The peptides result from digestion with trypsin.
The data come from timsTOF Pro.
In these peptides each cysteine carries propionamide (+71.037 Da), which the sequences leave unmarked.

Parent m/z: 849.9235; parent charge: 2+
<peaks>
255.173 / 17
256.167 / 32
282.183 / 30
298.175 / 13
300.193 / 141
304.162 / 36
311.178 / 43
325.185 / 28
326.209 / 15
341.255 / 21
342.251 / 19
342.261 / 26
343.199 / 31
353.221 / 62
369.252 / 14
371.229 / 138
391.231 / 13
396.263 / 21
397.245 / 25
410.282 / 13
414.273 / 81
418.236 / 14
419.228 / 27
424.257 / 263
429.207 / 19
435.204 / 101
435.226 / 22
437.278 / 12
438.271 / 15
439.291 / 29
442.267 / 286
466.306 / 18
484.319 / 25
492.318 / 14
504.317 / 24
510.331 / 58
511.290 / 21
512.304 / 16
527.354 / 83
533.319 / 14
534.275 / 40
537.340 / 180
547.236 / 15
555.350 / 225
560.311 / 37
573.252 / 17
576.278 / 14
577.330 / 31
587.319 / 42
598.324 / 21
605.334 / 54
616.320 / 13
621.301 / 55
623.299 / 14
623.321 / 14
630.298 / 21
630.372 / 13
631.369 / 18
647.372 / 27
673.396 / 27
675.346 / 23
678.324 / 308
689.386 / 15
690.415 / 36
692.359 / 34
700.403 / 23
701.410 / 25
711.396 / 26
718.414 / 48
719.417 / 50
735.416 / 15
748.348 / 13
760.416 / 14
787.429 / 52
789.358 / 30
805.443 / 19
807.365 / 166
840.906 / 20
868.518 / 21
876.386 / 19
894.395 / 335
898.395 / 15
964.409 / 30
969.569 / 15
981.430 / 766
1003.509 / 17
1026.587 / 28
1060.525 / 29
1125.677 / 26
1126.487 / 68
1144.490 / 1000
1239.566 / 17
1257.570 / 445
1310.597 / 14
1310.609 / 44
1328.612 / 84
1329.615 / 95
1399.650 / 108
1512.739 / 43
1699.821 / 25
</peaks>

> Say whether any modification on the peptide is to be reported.
No, none.

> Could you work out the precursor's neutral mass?
The expression (m/z − 1.00728) × 2 evaluates to 1697.832 Da.

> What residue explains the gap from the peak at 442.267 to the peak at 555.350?
The match is leucine or isoleucine (L/I): gap 113.083, residue mass 113.084.

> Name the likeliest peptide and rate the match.
SVLAALYSSEGSVMER [almost certain, 99%]

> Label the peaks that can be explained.
304.162 [y2] | 435.204 [y3] | 534.275 [y4] | 621.301 [y5] | 678.324 [y6] | 807.365 [y7] | 894.395 [y8] | 981.430 [y9] | 1144.490 [y10] | 1257.570 [y11] | 1328.612 [y12] | 1399.650 [y13] | 1512.739 [y14] | 300.193 [b3] | 371.229 [b4] | 442.267 [b5] | 555.350 [b6] | 718.414 [b7] | 805.443 [b8] | 789.358 [y7-H2O] | 876.386 [y8-H2O] | 964.409 [y9-NH3] | 1126.487 [y10-H2O] | 1239.566 [y11-H2O] | 1310.609 [y12-H2O] | 748.348 [y14-NH3(2+)] | 282.183 [b3-H2O] | 353.221 [b4-H2O] | 424.257 [b5-H2O] | 537.340 [b6-H2O] | 700.403 [b7-H2O] | 787.429 [b8-H2O] | 1003.509 [b10-H2O] | 1060.525 [b11-H2O] | 414.273 [a5] | 527.354 [a6] | 690.415 [a7] | 840.906 [precursor-H2O(2+)] | 256.167 [internal LAA] | 369.252 [internal LAAL] | 419.228 [internal AALY] | 435.226 [internal ALYS] | 1329.615 [y12 13C]

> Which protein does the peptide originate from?
cGMP-dependent 3',5'-cyclic phosphodiesterase (PDE2A, O00408), residues 713 to 728.

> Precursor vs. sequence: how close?
With a calculated m/z of 849.9220, the error comes to +1.8 ppm.